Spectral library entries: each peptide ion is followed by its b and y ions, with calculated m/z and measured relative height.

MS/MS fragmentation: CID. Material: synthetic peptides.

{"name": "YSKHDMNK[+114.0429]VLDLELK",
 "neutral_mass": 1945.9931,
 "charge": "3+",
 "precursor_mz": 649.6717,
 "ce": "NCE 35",
 "mz": [251.103, 258.632, 260.197, 309.179, 316.145, 365.721, 379.198, 381.666, 389.239, 415.255, 438.687, 502.324, 516.257, 536.324, 559.756, 593.346, 609.290, 617.350, 631.283, 658.866, 665.832, 716.379, 723.346, 730.435, 762.324, 779.888, 784.909, 829.503, 844.409, 848.956, 876.367, 892.472, 900.951, 1071.641, 1118.505, 1185.684, 1217.573],
 "rel": [6, 2, 27, 1, 2, 3, 3, 4, 8, 3, 5, 43, 6, 28, 34, 26, 83, 51, 100, 10, 8, 9, 27, 99, 15, 25, 24, 50, 66, 17, 8, 20, 32, 7, 2, 2, 1],
 "annotation": ["b2", "b4++", "y2", "y5++", "b5++", "y6++", "b3", "b6++", "y3", "y7++", "b7++", "y4", "b4", "y8++", "b8++", "y9++", "b9++", "y5", "b5", "y10++", "b10++", "y11++", "b11++", "y6", "b6", "b12++", "y12++", "y7", "b13++", "y13++", "b7", "y14++", "b14++", "y8", "b8", "y9", "b9"]}

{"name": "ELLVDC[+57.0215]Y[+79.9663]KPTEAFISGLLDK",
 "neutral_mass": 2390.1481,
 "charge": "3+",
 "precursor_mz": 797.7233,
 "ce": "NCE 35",
 "mz": [243.134, 262.140, 356.218, 375.224, 446.761, 455.286, 482.279, 545.329, 546.800, 551.238, 570.313, 632.361, 645.851, 650.288, 709.898, 714.809, 730.344, 745.445, 750.328, 823.862, 831.413, 880.404, 892.514, 911.428, 923.920, 952.431, 963.551, 968.942, 973.374, 1008.973, 1018.476, 1065.515, 1075.018, 1092.594, 1101.469, 1123.029, 1131.560, 1193.641, 1290.694],
 "rel": [3, 1, 4, 2, 2, 5, 2, 11, 3, 1, 3, 21, 4, 2, 5, 4, 4, 17, 10, 6, 6, 5, 15, 18, 2, 3, 7, 100, 3, 2, 43, 2, 12, 5, 2, 5, 1, 2, 1],
 "annotation": ["b2", "y2", "b3", "y3", "y8++", "b4", "y9++", "y5", "y10++", "b8++", "b5", "y6", "y12++", "b10++", "y13++", "b11++", "b6", "y7", "b12++", "b13++", "y14++", "b14++", "y8", "y15++", "b15++", "b16++", "y9", "y16++", "b7", "b17++", "y17++", "b18++", "y18++", "y10", "b8", "b19++", "y19++", "y11", "y12"]}

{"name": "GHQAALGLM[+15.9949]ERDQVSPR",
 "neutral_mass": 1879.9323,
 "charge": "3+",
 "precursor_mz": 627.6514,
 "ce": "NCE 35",
 "mz": [195.088, 323.146, 359.204, 394.183, 429.233, 465.220, 567.272, 578.305, 586.331, 590.798, 648.312, 652.325, 708.867, 712.341, 744.385, 748.410, 779.904, 805.391, 843.933, 857.459],
 "rel": [9, 6, 1, 4, 2, 4, 2, 7, 6, 2, 4, 20, 16, 4, 22, 10, 57, 1, 100, 1],
 "annotation": ["b2", "b3", "y3", "b4", "y7++", "b5", "y9++", "b6", "y5", "b11++", "b12++", "y11++", "y12++", "b13++", "y13++", "b8", "y14++", "b15++", "y15++", "y7"]}

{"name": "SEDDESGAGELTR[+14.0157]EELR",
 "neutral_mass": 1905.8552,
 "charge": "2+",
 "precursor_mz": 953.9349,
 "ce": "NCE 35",
 "mz": [288.203, 332.109, 417.246, 447.136, 530.293, 546.288, 558.804, 594.323, 622.833, 666.349, 716.405, 730.871, 788.384, 817.453, 845.898, 848.290, 910.419, 930.537, 1361.582, 1490.624, 1619.667, 1732.751],
 "rel": [11, 1, 5, 1, 1, 5, 2, 2, 4, 29, 1, 100, 68, 1, 28, 3, 4, 7, 3, 7, 25, 7],
 "annotation": ["y2", "b3", "y3", "b4", "y8++", "y4", "y9++", "y10++", "y11++", "y12++", "y5", "y13++", "y14++", "y6", "y15++", "b9", "y16++", "y7", "b13", "b14", "b15", "b16"]}

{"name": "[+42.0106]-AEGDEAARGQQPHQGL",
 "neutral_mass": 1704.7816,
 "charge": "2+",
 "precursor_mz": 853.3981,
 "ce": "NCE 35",
 "mz": [300.119, 317.182, 415.146, 421.686, 454.241, 544.189, 546.289, 551.294, 578.255, 581.807, 615.226, 646.329, 679.352, 686.263, 695.311, 703.842, 732.353, 759.340, 787.851, 796.874, 842.364, 864.432, 899.385, 1020.533, 1027.444, 1091.570, 1155.503, 1162.608, 1252.555, 1389.614],
 "rel": [3, 4, 2, 1, 8, 4, 1, 38, 2, 3, 4, 10, 2, 6, 17, 18, 18, 33, 14, 9, 6, 7, 4, 7, 22, 6, 100, 3, 4, 13],
 "annotation": ["b3", "y3", "b4", "b8++", "y4", "b5", "y10++", "y5", "b11++", "y11++", "b6", "y12++", "y6", "b7", "b13++", "y13++", "y14++", "b14++", "b15++", "y15++", "b8", "y8", "b9", "y9", "b10", "y10", "b11", "y11", "b12", "b13"]}

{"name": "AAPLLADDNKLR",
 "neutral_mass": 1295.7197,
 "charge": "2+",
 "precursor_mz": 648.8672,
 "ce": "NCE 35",
 "mz": [240.134, 353.218, 466.302, 472.762, 529.304, 530.341, 537.340, 577.830, 613.349, 760.395, 831.432, 944.516, 1057.600, 1122.615, 1154.653],
 "rel": [1, 3, 4, 6, 2, 7, 2, 100, 4, 10, 24, 12, 2, 1, 2],
 "annotation": ["b3", "b4", "b5", "y8++", "y9++", "y4", "b6", "y10++", "y11++", "y6", "y7", "y8", "y9", "b11", "y10"]}

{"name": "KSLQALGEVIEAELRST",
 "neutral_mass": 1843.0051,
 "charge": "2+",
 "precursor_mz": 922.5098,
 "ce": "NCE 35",
 "mz": [329.218, 363.199, 414.235, 457.277, 476.283, 528.314, 605.325, 620.351, 641.398, 676.362, 684.872, 694.375, 698.420, 741.414, 758.404, 805.405, 819.465, 827.462, 858.462, 862.981, 926.531, 1017.557, 1039.615, 1146.600, 1168.657, 1203.622, 1239.694, 1316.706, 1368.737, 1387.743, 1481.821, 1515.801, 1628.885, 1715.917],
 "rel": [3, 4, 2, 2, 29, 6, 12, 4, 17, 37, 2, 1, 4, 3, 1, 33, 33, 12, 1, 48, 3, 33, 14, 17, 14, 100, 6, 35, 11, 28, 3, 8, 5, 7],
 "annotation": ["b3", "y3", "b8++", "b4", "y4", "b5", "y5", "b12++", "b6", "y6", "b13++", "y13++", "b7", "b14++", "y14++", "y7", "b15++", "b8", "y16++", "b16++", "b9", "y9", "b10", "y10", "b11", "y11", "b12", "y12", "b13", "y13", "b14", "y14", "y15", "y16"]}

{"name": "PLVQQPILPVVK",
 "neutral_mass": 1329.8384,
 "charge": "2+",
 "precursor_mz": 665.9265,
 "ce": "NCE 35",
 "mz": [211.144, 246.181, 310.213, 345.250, 383.265, 438.271, 442.302, 447.295, 511.324, 555.386, 560.858, 566.330, 617.400, 765.523, 776.466, 889.551, 893.582, 1021.640, 1085.672, 1120.709, 1184.740],
 "rel": [12, 4, 11, 1, 3, 15, 35, 1, 4, 10, 4, 31, 7, 100, 8, 20, 22, 22, 6, 17, 4],
 "annotation": ["b2", "y2", "b3", "y3", "y7++", "b4", "y4", "y8++", "y9++", "y5", "y10++", "b5", "y11++", "y7", "b7", "b8", "y8", "y9", "b10", "y10", "b11"]}

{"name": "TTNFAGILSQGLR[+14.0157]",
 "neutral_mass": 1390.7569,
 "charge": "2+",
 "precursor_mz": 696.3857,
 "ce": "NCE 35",
 "mz": [302.219, 317.146, 359.240, 429.264, 464.214, 464.782, 487.299, 535.251, 538.317, 574.331, 592.273, 595.338, 645.862, 687.415, 705.357, 800.499, 818.441, 857.520, 905.473, 928.557, 1033.531, 1075.626, 1090.553, 1189.669, 1203.637],
 "rel": [4, 2, 11, 1, 7, 6, 13, 9, 1, 37, 3, 8, 2, 100, 4, 11, 9, 34, 5, 21, 7, 4, 3, 3, 7],
 "annotation": ["y2", "b3", "y3", "y8++", "b4", "y9++", "y4", "b5", "y10++", "y5", "b6", "y11++", "y12++", "y6", "b7", "y7", "b8", "y8", "b9", "y9", "b10", "y10", "b11", "y11", "b12"]}

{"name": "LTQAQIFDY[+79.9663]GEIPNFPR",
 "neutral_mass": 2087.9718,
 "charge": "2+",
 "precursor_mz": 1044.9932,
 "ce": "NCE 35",
 "mz": [414.235, 419.240, 542.293, 630.336, 655.377, 743.420, 802.446, 838.379, 872.462, 873.898, 917.473, 929.484, 937.927, 988.451, 1160.502, 1172.514, 1287.541, 1346.566, 1434.609, 1459.651, 1547.693, 1817.815],
 "rel": [1, 1, 2, 100, 3, 12, 2, 1, 3, 1, 2, 6, 3, 3, 4, 4, 5, 11, 13, 59, 4, 3],
 "annotation": ["b4", "y3", "b5", "y5", "b6", "y6", "b7", "y13++", "y7", "y14++", "b8", "y8", "y15++", "y16++", "b9", "y9", "y10", "b11", "y11", "b12", "y12", "b15"]}

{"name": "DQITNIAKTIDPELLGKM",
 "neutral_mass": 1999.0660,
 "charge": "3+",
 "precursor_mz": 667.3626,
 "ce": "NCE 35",
 "mz": [244.093, 278.153, 335.175, 357.177, 394.223, 448.259, 451.736, 458.225, 493.269, 508.278, 549.811, 558.802, 561.343, 572.267, 607.325, 622.850, 655.851, 658.368, 685.352, 690.385, 714.910, 720.372, 756.389, 771.932, 776.914, 787.438, 822.455, 833.457, 861.967, 878.997, 884.484, 902.465, 926.015, 985.531, 1098.615, 1213.642],
 "rel": [92, 3, 22, 5, 22, 11, 11, 16, 14, 3, 16, 8, 11, 5, 51, 14, 8, 19, 8, 3, 5, 11, 11, 11, 30, 46, 84, 68, 32, 86, 11, 89, 100, 19, 8, 11],
 "annotation": ["b2", "y2", "y3", "b3", "y7++", "y4", "y8++", "b4", "b9++", "y9++", "b10++", "y10++", "y5", "b5", "b11++", "y11++", "b12++", "y12++", "b6", "y6", "y13++", "b13++", "b7", "y14++", "b14++", "y7", "y15++", "b15++", "b16++", "y16++", "b8", "y8", "b17++", "b9", "b10", "b11"]}

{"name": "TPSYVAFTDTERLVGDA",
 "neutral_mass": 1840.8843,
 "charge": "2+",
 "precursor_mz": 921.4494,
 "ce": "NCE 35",
 "mz": [361.172, 449.203, 474.256, 548.271, 619.309, 630.357, 647.817, 684.825, 697.352, 741.367, 759.400, 766.377, 778.883, 790.901, 819.412, 822.399, 860.447, 867.425, 870.926, 876.926, 975.474, 982.452, 1076.522, 1083.499, 1212.542, 1223.590, 1294.627, 1368.643, 1393.696, 1481.727, 1556.759, 1580.796, 1643.791],
 "rel": [3, 3, 3, 10, 7, 5, 2, 6, 2, 57, 4, 6, 4, 61, 9, 3, 9, 15, 4, 100, 11, 5, 19, 4, 3, 15, 26, 5, 7, 9, 1, 2, 1],
 "annotation": ["y4", "b4", "y5", "b5", "b6", "y6", "y12++", "b12++", "y13++", "b13++", "y7", "b7", "y14++", "b14++", "b15++", "y15++", "y8", "b8", "y16++", "b16++", "y9", "b9", "y10", "b10", "b11", "y11", "y12", "b12", "y13", "b13", "y14", "b14", "y15"]}

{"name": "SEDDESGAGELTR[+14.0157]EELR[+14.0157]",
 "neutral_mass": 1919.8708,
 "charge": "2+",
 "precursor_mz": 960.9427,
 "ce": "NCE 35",
 "mz": [302.219, 332.109, 431.261, 447.136, 560.304, 565.812, 576.178, 601.330, 629.841, 673.357, 720.232, 730.421, 737.878, 791.269, 795.392, 810.337, 831.468, 852.905, 866.879, 917.427, 944.552, 1361.582, 1490.624, 1619.667, 1704.803, 1732.751],
 "rel": [15, 1, 4, 1, 5, 1, 1, 2, 5, 31, 2, 2, 100, 3, 83, 1, 1, 34, 1, 6, 10, 3, 5, 27, 1, 8],
 "annotation": ["y2", "b3", "y3", "b4", "y4", "y9++", "b5", "y10++", "y11++", "y12++", "b7", "y5", "y13++", "b8", "y14++", "b15++", "y6", "y15++", "b16++", "y16++", "y7", "b13", "b14", "b15", "y15", "b16"]}